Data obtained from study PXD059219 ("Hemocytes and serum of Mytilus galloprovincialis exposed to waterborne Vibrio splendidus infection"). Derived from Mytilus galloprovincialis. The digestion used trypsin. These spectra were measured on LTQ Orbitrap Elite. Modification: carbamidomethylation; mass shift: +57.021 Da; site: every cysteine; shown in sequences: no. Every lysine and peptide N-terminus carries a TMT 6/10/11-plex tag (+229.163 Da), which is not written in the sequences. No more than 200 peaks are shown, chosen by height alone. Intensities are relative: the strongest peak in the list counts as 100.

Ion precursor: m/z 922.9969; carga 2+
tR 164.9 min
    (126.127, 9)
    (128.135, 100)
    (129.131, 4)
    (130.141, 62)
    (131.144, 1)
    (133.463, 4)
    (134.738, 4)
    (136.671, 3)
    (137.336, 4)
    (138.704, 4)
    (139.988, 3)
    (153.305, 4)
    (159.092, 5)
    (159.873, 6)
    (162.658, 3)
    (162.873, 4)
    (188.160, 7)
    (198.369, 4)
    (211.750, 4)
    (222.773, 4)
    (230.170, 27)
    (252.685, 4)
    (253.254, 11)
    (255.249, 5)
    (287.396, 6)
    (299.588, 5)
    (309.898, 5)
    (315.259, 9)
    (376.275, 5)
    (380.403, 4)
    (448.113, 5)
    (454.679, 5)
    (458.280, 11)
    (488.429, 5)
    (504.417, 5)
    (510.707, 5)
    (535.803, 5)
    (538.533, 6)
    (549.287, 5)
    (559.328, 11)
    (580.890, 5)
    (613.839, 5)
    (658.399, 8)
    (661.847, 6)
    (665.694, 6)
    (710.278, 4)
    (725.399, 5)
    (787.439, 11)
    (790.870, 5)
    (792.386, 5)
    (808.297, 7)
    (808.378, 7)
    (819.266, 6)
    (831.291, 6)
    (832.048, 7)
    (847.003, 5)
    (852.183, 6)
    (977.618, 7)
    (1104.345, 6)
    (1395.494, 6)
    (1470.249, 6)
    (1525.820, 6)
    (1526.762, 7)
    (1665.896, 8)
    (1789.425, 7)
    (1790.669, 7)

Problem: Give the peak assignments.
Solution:
y1 +K	376.275
y4 +YGE	725.399
b2 +ID	458.280
b3 +T	559.328
b4 +V	658.399
b5 +E	787.439
a1	315.259
Imm-W	159.092
cleaved tag	230.170
reporter	126.127
reporter	128.135
reporter	129.131
reporter	130.141
reporter	131.144

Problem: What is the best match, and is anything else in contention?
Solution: IDTVEWFYGEK
How sure: 99%
Other possibilities: none

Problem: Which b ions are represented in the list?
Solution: b2, b3, b4 and b5.

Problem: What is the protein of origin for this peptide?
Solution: MACPF domain-containing protein 7 (A0A0C5PRK9), residues 86 to 96.

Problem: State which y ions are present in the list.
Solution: y1 and y4.

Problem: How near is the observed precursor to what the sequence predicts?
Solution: theoretical_mz=922.9954; error=+1.7 ppm.